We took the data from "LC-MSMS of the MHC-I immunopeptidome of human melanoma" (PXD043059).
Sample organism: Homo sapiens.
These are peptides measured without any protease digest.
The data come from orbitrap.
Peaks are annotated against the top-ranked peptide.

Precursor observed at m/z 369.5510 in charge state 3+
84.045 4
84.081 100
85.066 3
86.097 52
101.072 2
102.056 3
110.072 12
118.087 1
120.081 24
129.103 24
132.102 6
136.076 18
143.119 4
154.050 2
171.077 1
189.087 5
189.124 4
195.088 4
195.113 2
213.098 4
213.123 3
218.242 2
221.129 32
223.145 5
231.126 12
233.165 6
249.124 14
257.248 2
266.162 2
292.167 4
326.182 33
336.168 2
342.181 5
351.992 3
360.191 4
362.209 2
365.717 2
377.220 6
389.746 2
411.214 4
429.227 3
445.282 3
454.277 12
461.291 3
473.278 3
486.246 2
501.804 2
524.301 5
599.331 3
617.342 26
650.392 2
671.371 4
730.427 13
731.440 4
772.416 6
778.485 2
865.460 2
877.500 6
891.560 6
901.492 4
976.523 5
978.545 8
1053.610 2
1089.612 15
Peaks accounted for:
m/z 132.102: y1 +L
m/z 189.124: y2 +G
m/z 326.182: y3 +H
m/z 454.277: y4 +K
m/z 617.342: y5 +Y
m/z 730.427: y6 +I
m/z 365.717: y6²⁺
m/z 877.500: y7 +F
m/z 978.545: y8 +T
m/z 377.220: b3 +KTF
m/z 213.123: b2-NH3
m/z 360.191: b3-NH3
m/z 473.278: b4-NH3
m/z 901.492: b7-NH3
m/z 195.088: HG internal
m/z 221.129: TF-CO internal
m/z 249.124: TF internal
m/z 266.162: KH internal
m/z 292.167: YK internal
m/z 362.209: TFI internal
m/z 429.227: YKH internal
m/z 486.246: YKHG internal
m/z 84.081: immonium K-NH3
m/z 86.097: immonium L/I
m/z 110.072: immonium H
m/z 120.081: immonium F
m/z 136.076: immonium Y
Hits:
* KTFIYKHGL [0.99]
Chemical formula: C54H83N13O12 | Theoretical neutral mass: 1105.6284 Da | Precursor mass error: +2.5 ppm | Intensity explained: 71% | Bond coverage: 8 of 8 | Protein: Zinc finger and BTB domain-containing protein 11 (ZBTB11, O95625) | Organism: Homo sapiens | Observed mass: 1105.631 Da | Residues whose order the peaks leave open: none